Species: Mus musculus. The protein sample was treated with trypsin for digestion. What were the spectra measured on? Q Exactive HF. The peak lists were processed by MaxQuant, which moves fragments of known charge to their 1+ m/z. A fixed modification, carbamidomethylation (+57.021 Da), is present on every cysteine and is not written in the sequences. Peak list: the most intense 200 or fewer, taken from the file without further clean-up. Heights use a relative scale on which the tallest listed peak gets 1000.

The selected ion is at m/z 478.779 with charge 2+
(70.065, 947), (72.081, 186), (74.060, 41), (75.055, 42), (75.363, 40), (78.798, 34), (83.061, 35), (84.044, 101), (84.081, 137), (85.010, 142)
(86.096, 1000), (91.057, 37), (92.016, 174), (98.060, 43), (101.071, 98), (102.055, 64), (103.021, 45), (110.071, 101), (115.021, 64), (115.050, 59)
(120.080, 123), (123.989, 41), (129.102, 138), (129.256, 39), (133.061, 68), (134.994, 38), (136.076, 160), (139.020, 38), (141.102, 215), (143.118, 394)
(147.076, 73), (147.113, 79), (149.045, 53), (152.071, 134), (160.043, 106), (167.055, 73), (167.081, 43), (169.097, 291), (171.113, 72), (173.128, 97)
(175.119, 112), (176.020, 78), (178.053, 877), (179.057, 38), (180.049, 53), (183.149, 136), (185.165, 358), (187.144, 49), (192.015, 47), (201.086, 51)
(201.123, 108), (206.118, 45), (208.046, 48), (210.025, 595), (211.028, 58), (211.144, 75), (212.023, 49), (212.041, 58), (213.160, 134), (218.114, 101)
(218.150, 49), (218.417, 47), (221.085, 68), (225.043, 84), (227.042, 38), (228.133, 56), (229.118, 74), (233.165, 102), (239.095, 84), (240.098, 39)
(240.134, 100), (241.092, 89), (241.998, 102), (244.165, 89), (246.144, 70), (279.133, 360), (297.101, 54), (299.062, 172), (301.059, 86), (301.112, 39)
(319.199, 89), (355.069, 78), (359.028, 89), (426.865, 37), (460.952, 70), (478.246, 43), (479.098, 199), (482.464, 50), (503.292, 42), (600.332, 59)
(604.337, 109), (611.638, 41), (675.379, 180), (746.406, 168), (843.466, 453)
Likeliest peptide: LPAATQVTR 98%
Chemical formula: C41H73N13O13
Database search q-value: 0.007
Protein: Coiled-coil domain-containing protein 160 (Ccdc160, Q3UYG1)
Location: 125-133
Order not fixed by the main ion series: Q6-T8
Fragment assignments: 175.119 y1, 503.292 y4, 604.337 y5, 675.379 y6, 746.406 y7, 843.466 y8, 211.144 b2, 183.149 a2, 240.134 internal PAA, 70.065 imm. P, 72.081 imm. V, 74.060 imm. T, 84.044 imm. Q-NH3, 86.096 imm. L/I, 101.071 imm. Q